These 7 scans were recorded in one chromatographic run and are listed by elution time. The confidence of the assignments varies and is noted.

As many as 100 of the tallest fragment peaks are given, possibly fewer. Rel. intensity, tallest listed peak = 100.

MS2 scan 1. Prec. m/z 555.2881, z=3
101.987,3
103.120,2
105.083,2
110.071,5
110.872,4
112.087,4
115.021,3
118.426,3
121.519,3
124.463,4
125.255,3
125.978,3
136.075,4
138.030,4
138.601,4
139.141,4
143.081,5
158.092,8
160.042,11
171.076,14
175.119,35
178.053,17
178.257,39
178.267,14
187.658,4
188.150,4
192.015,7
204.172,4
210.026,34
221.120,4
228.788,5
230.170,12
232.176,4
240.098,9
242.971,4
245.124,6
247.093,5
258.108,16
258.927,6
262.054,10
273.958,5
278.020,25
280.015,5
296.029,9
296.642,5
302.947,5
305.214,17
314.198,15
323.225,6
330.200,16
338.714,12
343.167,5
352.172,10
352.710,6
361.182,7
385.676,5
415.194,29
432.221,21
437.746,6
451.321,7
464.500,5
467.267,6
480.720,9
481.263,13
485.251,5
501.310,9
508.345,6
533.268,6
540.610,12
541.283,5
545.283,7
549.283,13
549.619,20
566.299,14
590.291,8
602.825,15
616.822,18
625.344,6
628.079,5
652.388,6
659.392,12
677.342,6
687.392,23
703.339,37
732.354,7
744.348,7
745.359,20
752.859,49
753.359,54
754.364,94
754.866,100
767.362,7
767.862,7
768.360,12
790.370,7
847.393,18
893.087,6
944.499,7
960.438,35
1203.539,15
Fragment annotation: 112.09 (R-NH3 immonium), 158.09 (y_1-NH3), 175.12 (y_1), 240.10 (internal-P[+15.9949]GS-H2O), 245.12 (y_2-NH3), 258.11 (internal-P[+15.9949]GS), 305.21 (whole tag), 343.17 (y_7-H2O++), 352.17 (y_7++), 352.71 (b_3++), 415.19 (y_4-NH3), 432.22 (y_4), 437.75 (b_5++), 480.72 (y_10++), 481.26 (b_6++), 501.31 (b_2-NH3), 533.27 (y_5), 549.28 (precursor-H2O+++), 549.62 (precursor-H2O+++ 13C), 566.30 (b_8++), 590.29 (y_6), 616.82 (b_9++), 687.39 (b_3-NH3), 703.34 (y_7), 790.37 (y_8), 847.39 (y_9), 944.50 (b_6-NH3), 960.44 (y_10), 1203.54 (y_12)
Putative IDs: {"[+304.2071]-RGWP[+15.9949]GSP[+15.9949]GTP[+15.9949]GSR": "moderate"}

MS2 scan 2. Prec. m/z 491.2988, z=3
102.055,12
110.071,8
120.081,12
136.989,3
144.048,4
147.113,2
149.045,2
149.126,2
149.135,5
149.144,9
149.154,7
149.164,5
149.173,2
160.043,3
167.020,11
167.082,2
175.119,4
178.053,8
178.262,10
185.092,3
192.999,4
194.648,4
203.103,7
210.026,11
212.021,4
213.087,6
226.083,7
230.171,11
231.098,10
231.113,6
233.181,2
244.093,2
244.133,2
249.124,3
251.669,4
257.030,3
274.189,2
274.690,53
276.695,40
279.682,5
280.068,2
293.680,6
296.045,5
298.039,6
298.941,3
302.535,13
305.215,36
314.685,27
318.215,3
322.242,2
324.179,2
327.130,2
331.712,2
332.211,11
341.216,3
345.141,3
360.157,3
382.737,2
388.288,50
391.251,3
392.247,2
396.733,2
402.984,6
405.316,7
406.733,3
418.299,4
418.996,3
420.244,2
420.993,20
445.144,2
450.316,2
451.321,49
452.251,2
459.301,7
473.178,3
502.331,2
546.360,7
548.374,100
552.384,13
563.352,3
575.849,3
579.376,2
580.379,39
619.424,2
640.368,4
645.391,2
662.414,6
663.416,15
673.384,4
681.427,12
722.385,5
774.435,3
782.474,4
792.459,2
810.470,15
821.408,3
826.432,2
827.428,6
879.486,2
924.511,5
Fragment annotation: 102.06 (E immonium), 120.08 (F immonium), 203.10 (internal-TE-CO), 213.09 (internal-TE-H2O), 226.08 (internal-EN-H2O), 231.10 (internal-TE), 231.11 (internal-FT-H2O), 244.09 (internal-EN), 249.12 (internal-FT), 274.69 (y_2++), 305.22 (whole tag), 327.13 (internal-TEN-H2O), 331.71 (y_3++), 332.21 (b_3-H2O++), 341.22 (b_3++), 345.14 (internal-TEN), 396.73 (b_4-H2O++), 405.32 (a_1), 451.32 (y_1), 548.37 (y_2), 552.38 (a_2), 563.35 (b_2-NH3), 580.38 (b_2), 645.39 (y_3-NH3), 662.41 (y_3), 663.42 (b_3-H2O), 681.43 (b_3), 774.44 (y_4-NH3), 782.47 (a_4), 792.46 (b_4-H2O), 810.47 (b_4), 924.51 (b_5)
Putative IDs: {"K[+304.2071]FTENPK[+304.2071]": "weak"}

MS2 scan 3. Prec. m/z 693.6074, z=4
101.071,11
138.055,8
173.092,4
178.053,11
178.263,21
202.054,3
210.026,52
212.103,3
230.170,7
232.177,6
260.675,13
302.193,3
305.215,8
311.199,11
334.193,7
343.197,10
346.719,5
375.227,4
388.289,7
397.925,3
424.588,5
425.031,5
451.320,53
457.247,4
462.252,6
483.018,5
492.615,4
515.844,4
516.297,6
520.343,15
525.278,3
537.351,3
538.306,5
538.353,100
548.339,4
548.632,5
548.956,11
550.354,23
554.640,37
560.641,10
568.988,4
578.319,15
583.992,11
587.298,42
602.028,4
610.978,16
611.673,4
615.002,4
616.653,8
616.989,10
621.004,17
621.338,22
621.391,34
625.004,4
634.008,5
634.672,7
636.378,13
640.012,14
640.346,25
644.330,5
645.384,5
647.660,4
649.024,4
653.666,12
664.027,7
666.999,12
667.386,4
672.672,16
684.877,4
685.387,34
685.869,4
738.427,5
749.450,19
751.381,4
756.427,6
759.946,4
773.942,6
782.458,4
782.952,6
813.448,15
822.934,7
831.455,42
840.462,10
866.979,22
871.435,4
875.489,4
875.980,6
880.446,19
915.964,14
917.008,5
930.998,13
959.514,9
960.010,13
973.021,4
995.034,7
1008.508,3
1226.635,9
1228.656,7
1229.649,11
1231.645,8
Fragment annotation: 101.07 (Q immonium), 260.68 (y_2-H2O++), 305.22 (whole tag), 311.20 (y_3-CH4SO++), 334.19 (y_3-H2O++), 343.20 (y_3++), 451.32 (y_1), 457.25 (b_6+++), 462.25 (y_6-H2O++), 515.84 (b_3++), 520.34 (y_2-H2O), 525.28 (b_8+++), 538.35 (y_2), 548.96 (b_9+++), 550.35 (b_4-H3PO4++), 587.30 (b_10+++), 610.98 (b_11+++), 621.39 (y_3-CH4SO), 636.38 (b_6-H3PO4++), 653.67 (b_12+++), 672.67 (b_13+++), 685.39 (y_3), 749.45 (y_5-CH4SO), 756.43 (y_4), 773.94 (b_9-H3PO4++), 813.45 (y_5), 822.93 (b_9++), 831.46 (b_10-H3PO4++), 866.98 (b_11-H3PO4++), 871.44 (b_10-H2O++), 880.45 (b_10++), 915.96 (b_11++), 931.00 (b_12-H3PO4++), 959.51 (b_13-H3PO4++), 960.01 (b_13-H3PO4++ 13C), 995.03 (b_14-H3PO4++), 1008.51 (b_13++)
Putative IDs: {"[+304.2071]-K[+304.2071]RHS[+79.9663]GDFGADAQGAM[+15.9949]SK[+304.2071]": "strong"}
Theoretical neutral mass: 2770.4043 Da

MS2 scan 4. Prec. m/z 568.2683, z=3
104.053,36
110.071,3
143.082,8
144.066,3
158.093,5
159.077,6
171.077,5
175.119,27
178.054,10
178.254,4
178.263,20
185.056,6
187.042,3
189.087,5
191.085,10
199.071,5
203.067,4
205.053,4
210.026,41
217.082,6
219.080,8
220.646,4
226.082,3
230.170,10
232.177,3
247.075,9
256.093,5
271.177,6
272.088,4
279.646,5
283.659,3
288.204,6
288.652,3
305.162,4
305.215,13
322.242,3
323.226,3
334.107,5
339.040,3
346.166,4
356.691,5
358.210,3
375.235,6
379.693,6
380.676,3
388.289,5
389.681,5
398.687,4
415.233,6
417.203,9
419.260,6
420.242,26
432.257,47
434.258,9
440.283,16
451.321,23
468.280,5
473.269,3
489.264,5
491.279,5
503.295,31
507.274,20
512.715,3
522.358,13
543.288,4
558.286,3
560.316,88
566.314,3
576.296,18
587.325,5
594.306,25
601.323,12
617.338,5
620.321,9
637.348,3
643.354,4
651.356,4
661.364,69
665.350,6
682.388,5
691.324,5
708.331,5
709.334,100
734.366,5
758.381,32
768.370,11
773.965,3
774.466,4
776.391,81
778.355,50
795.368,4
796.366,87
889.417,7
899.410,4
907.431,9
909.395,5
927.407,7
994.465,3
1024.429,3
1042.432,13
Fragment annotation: 104.05 (M immonium), 158.09 (y_1-NH3), 159.08 (internal-TG), 175.12 (y_1), 185.06 (internal-SD-H2O), 189.09 (internal-DT-CO), 191.09 (internal-SM-CO), 199.07 (internal-DT-H2O), 203.07 (internal-SD), 217.08 (internal-DT), 219.08 (internal-SM), 247.08 (internal-MD), 271.18 (y_2-NH3), 288.20 (y_2), 305.22 (whole tag), 334.11 (internal-DSM), 358.21 (y_3-NH3), 375.24 (y_3), 379.69 (y_8-H2O++), 415.23 (y_4-NH3), 420.24 (b_1), 432.26 (y_4), 489.26 (b_2-H2O), 503.30 (y_5), 507.27 (b_2), 543.29 (y_6-NH3), 560.32 (y_6), 566.31 (a_3), 576.30 (b_3-H2O), 594.31 (b_3), 643.35 (y_7-H2O), 661.36 (y_7), 691.32 (b_4-H2O), 709.33 (b_4), 758.38 (y_8-H2O), 768.37 (a_5), 776.39 (y_8), 778.36 (b_5-H2O), 796.37 (b_5), 889.42 (y_9-H2O), 899.41 (a_6), 907.43 (y_9), 909.40 (b_6-H2O), 927.41 (b_6), 994.47 (y_10), 1024.43 (b_7-H2O), 1042.43 (b_7)
Putative IDs: {"[+304.2071]-DSSDSMDTGAGSIR": "very strong"}
Theoretical neutral mass: 1701.7800 Da | Specificity: one end was not made by the enzyme

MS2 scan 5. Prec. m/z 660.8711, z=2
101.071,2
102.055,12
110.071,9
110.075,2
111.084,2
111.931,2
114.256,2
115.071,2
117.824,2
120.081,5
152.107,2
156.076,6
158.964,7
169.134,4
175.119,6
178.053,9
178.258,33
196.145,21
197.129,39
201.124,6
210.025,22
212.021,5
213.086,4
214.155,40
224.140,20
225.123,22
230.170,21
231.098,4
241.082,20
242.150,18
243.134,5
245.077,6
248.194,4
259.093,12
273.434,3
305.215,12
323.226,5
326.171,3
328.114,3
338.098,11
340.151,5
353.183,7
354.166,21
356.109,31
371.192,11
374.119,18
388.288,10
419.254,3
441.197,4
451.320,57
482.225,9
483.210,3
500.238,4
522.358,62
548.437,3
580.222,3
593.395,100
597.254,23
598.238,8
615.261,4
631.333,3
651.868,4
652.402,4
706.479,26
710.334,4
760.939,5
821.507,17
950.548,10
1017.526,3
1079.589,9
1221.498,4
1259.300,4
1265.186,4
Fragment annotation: 101.07 (a_1), 102.06 (E immonium), 214.16 (a_2), 224.14 (b_2-H2O), 225.12 (b_2-NH3), 231.10 (internal-EE-CO), 241.08 (internal-EE-H2O), 242.15 (b_2), 243.13 (internal-LE), 245.08 (internal-ED), 259.09 (internal-EE), 305.22 (whole tag), 353.18 (b_3-H2O), 354.17 (b_3-NH3), 356.11 (internal-EED-H2O), 371.19 (b_3), 374.12 (internal-EED), 451.32 (y_1), 482.23 (b_4-H2O), 483.21 (b_4-NH3), 500.24 (b_4), 522.36 (y_2), 593.40 (y_3), 597.25 (b_5-H2O), 598.24 (b_5-NH3), 615.26 (b_5), 651.87 (precursor-H2O++), 706.48 (y_4), 710.33 (b_6-H2O), 821.51 (y_5), 950.55 (y_6), 1079.59 (y_7)
Putative IDs: {"QLEEDIAAK[+304.2071]": "very strong"}
Theoretical neutral mass: 1319.7257 Da

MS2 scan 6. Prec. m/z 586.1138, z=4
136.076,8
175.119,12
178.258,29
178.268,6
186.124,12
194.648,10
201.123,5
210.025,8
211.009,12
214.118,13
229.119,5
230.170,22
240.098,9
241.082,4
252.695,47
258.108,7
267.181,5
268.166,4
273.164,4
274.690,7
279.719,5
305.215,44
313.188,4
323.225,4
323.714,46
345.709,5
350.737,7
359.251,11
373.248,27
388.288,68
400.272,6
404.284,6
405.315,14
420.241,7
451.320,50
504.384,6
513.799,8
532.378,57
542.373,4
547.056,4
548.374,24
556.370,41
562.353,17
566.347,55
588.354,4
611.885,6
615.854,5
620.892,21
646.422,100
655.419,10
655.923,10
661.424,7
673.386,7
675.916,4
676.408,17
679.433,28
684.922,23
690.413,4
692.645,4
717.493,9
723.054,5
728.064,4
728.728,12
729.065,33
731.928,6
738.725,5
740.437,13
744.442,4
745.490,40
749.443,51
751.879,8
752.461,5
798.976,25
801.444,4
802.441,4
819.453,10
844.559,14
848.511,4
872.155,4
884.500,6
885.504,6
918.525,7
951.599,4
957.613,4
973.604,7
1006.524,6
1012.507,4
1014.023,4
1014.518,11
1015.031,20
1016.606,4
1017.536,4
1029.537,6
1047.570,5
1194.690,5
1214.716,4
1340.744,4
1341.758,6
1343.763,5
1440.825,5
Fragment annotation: 186.12 (internal-VN-CO), 201.12 (internal-VE-CO), 214.12 (internal-VN), 229.12 (internal-VE), 240.10 (internal-EQ-H2O), 258.11 (internal-EQ), 305.22 (whole tag), 313.19 (internal-VNV), 323.71 (b_3++), 373.25 (b_4++), 405.32 (a_1), 451.32 (y_1), 504.38 (a_2), 532.38 (b_2), 556.37 (y_4++), 562.35 (internal-EK[+304.2071]), 566.35 (y_2), 611.89 (y_5-H2O++), 615.85 (b_8++), 620.89 (y_5++), 646.42 (b_3), 661.42 (y_3-H2O), 675.92 (y_6-H2O++), 676.41 (y_6-NH3++), 679.43 (y_3), 684.92 (y_6++), 690.41 (internal-QEK[+304.2071]), 717.49 (a_4), 740.44 (y_7-H2O++), 745.49 (b_4), 749.44 (y_7++), 798.98 (y_8++), 819.45 (internal-EQEK[+304.2071]), 844.56 (b_5), 848.51 (y_9++), 973.60 (b_6)
Putative IDs: {"K[+304.2071]VNVVEQEK[+304.2071]IDK[+304.2071]": "very strong"}
Theoretical neutral mass: 2340.4198 Da

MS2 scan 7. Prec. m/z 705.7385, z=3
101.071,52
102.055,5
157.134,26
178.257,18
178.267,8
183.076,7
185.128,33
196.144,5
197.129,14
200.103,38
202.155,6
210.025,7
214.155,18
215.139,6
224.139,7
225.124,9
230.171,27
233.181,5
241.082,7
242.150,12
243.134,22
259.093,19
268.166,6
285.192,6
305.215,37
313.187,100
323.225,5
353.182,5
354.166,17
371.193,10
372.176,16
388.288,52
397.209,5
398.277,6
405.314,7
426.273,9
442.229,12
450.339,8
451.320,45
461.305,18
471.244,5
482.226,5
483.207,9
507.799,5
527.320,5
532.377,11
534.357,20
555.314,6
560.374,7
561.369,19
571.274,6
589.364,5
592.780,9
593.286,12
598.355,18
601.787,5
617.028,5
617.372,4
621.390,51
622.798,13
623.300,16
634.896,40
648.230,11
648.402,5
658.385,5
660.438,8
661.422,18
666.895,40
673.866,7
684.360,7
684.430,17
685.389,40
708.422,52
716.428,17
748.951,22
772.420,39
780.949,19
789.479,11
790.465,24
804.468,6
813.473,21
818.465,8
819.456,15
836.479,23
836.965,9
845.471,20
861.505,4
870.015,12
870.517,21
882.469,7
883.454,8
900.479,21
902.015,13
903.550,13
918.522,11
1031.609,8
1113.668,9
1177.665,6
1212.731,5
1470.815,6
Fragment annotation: 101.07 (Q immonium), 102.06 (E immonium), 157.13 (a_2), 185.13 (b_2), 285.19 (a_3), 305.22 (whole tag), 313.19 (b_3), 353.18 (internal-QLE-H2O), 354.17 (internal-LEE-H2O), 371.19 (internal-QLE), 372.18 (internal-LEE), 398.28 (a_4), 426.27 (b_4), 442.23 (y_5-NH3++), 451.32 (y_1), 471.24 (internal-LEEV), 527.32 (a_5), 534.36 (y_2-CH4SO), 555.31 (b_5), 598.36 (y_2), 621.39 (y_3-CH4SO), 634.90 (y_6-CH4SO++), 648.40 (internal-K[+304.2071]QS), 658.39 (y_6-NH3++), 660.44 (internal-VK[+304.2071]Q), 661.42 (internal-EVK[+304.2071]), 666.90 (y_6++), 684.36 (b_6), 684.43 (y_7-CH4SO++), 685.39 (y_3), 708.42 (y_4-CH4SO), 716.43 (y_7++), 748.95 (y_8-CH4SO++), 772.42 (y_4), 780.95 (y_8++), 789.48 (internal-EVK[+304.2071]Q), 790.47 (internal-EEVK[+304.2071]), 813.47 (y_9-CH4SO++), 836.48 (y_5-CH4SO), 836.97 (y_9-NH3++), 845.47 (y_9++), 870.02 (y_10-CH4SO++), 870.52 (y_10-CH4SO++ 13C), 882.47 (y_5-H2O), 883.45 (y_5-NH3), 900.48 (y_5), 902.02 (y_10++)
Putative IDs: {"IAQLEEVK[+304.2071]QSSM[+15.9949]K[+304.2071]": "very strong"}
Theoretical neutral mass: 2114.1902 Da

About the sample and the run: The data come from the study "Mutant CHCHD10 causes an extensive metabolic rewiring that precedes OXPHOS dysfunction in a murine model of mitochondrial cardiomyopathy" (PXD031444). Species of origin: Mus musculus. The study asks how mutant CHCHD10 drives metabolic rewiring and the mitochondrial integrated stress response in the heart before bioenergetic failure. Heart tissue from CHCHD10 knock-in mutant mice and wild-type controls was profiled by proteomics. Sample conditions: material: heart. Enzymatic digestion was performed using trypsin. Setup: Orbitrap Fusion Lumos, HCD.